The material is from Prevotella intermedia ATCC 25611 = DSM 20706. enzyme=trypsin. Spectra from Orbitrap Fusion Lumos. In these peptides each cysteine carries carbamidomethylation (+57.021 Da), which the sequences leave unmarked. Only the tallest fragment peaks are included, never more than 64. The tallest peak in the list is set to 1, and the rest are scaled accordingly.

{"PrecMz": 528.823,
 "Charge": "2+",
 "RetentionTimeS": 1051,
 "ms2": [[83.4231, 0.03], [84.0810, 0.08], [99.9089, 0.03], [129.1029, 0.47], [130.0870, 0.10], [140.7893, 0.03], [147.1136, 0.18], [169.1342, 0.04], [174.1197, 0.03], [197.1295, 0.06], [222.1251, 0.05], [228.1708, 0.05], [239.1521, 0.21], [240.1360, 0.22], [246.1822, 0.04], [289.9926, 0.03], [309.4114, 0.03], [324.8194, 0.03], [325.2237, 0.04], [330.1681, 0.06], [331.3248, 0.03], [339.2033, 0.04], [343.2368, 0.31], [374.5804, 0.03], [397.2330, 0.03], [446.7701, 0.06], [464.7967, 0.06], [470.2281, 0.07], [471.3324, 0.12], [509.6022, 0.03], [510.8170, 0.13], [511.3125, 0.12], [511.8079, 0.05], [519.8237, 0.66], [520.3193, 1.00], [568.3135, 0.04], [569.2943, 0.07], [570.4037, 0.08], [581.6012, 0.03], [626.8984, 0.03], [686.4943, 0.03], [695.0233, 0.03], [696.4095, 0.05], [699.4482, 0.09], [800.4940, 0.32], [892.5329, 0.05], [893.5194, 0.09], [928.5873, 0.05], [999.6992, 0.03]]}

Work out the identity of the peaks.
- 147.11: y1
- 246.18: y2
- 343.24: y3
- 471.33: y4
- 570.40: y5
- 699.45: y6
- 800.49: y7
- 928.59: y8
- 464.80: y8(2+)
- 129.10: y1-H2O
- 130.09: y1-NH3
- 228.17: y2-H2O
- 325.22: y3-H2O
- 239.15: b2-H2O
- 240.14: b2-NH3
- 470.23: b4-NH3
- 568.31: b5-H2O
- 569.29: b5-NH3
- 696.41: b6-H2O
- 397.23: b7-H2O(2+)
- 892.53: b8-H2O
- 893.52: b8-NH3
- 446.77: b8-H2O(2+)
- 519.82: precursor-H2O(2+)
- 520.32: precursor-NH3(2+)
- 169.13: PV-CO internal
- 197.13: PV internal
- 330.17: TEV internal
- 84.08: K-NH3 immonium

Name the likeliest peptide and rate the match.
QKTEVKPVK
Estimated confidence: very strong

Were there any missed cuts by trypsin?
The missed-cleavage count is 1, with no cut after K2.

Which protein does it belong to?
Peptidylprolyl isomerase (CLI71_03620, A0A2A6EH44), residues 392 to 400; it is shared, with other genes numbering 2.

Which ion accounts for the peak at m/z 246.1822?
You are looking at y2 at m/z 246.1822, which corresponds to the last 2 residues (VK), charge 1+.

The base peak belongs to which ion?
Peak at m/z 520.3193, assigned precursor-NH3(2+): the whole peptide after loss of ammonia.